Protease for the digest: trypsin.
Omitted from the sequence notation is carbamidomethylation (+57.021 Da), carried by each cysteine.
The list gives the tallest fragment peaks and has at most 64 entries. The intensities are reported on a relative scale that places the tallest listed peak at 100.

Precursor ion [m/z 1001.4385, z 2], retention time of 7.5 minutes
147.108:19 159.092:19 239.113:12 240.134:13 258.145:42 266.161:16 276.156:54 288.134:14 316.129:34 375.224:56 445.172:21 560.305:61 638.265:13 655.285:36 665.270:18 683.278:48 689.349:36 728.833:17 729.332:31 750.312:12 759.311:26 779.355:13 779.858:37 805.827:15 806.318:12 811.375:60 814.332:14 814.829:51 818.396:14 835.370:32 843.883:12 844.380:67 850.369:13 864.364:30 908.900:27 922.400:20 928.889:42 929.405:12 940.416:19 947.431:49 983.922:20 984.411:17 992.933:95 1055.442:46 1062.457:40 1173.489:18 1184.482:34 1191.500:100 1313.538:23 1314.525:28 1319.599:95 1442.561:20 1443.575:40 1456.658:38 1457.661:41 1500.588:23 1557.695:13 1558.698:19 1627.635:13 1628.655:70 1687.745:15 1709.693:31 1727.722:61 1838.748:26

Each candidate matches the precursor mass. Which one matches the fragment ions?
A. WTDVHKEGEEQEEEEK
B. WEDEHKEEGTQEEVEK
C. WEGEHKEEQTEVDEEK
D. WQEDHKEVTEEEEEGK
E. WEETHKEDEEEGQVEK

E; WEETHKEDEEEGQVEK. b and y ions matched to peaks: 2 for A, 6 for B, 3 for C, 4 for D and 25 for E.

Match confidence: 0.99
What each peak is: 159.092: imm W, 239.113: int TH, 258.145: y2-18, 266.161: int HK, 276.156: y2, 288.134: a2, 316.129: b2, 375.224: y3, 445.172: b3, 560.305: y5, 655.285: a5, 665.270: b5-18, 683.278: b5, 689.349: y6, 728.833: y12^2, 779.355: y13^2, 811.375: b6, 814.332: b13^2, 818.396: y7, 835.370: y14-17^2, 843.883: y14^2, 922.400: b7-18, 940.416: b7, 947.431: y8, 992.933: prec-17^2, 1055.442: b8, 1062.457: y9, 1173.489: y10-18, 1184.482: b9, 1191.500: y10, 1313.538: b10, 1319.599: y11, 1442.561: b11, 1456.658: y12, 1457.661: y12 13C, 1557.695: y13, 1558.698: y13 13C, 1627.635: b13, 1709.693: b14-17, 1838.748: b15-17